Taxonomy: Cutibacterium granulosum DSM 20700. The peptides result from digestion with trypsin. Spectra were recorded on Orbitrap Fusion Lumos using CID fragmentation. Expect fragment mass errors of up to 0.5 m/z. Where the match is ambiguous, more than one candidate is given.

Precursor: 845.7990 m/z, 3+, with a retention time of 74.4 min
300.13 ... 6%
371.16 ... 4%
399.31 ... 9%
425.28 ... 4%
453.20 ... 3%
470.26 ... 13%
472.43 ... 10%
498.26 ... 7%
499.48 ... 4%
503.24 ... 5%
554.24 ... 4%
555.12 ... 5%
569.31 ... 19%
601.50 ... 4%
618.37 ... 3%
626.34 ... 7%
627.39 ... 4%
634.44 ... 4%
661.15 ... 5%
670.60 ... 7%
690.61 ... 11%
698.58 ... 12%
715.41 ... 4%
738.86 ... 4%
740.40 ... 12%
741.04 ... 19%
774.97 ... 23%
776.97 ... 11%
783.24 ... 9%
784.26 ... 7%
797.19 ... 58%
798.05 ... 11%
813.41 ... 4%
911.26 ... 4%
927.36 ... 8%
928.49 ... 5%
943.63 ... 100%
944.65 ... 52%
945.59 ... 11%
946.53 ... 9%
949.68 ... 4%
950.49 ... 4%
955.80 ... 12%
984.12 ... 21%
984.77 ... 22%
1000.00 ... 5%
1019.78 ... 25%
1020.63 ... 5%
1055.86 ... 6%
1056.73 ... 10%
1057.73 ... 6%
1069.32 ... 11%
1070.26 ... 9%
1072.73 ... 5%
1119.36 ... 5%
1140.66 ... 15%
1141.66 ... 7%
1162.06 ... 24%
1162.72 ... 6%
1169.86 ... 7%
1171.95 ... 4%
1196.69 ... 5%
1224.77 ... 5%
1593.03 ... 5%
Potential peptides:
#1 VNPDLVHIHDPELIPMVLAWVK	high, 90%
Modifications: none
Molecular formula: C119H187N29O30S
Calculated monoisotopic mass: 2534.3719 Da
Mass error: +1.3 ppm
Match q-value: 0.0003
Observed mass: 2534.375 Da
Stretches of unproven order: V1-N2, P3-D4, L5-V6, H7-D10, P11-E12, P15-M16, V17-L18, A19-K22
Fragment matches:
- y8, 943.63
- b14++, 797.19
- y8 isotope, 944.65
- y20++, 1162.06
- y20+++, 774.97
- b10, 1140.66
- b13++, 740.40
- y12++ or y6-NH3, 698.58
- y9, 1056.73
- y8++, 472.43
- b10 isotope, 1141.66
- y10, 1169.86
- y9 isotope, 1057.73
- y18++, 1055.86
- b14, 1593.03
- y4, 503.24
- y6, 715.41
- y16++, 949.68
- b16++, 911.26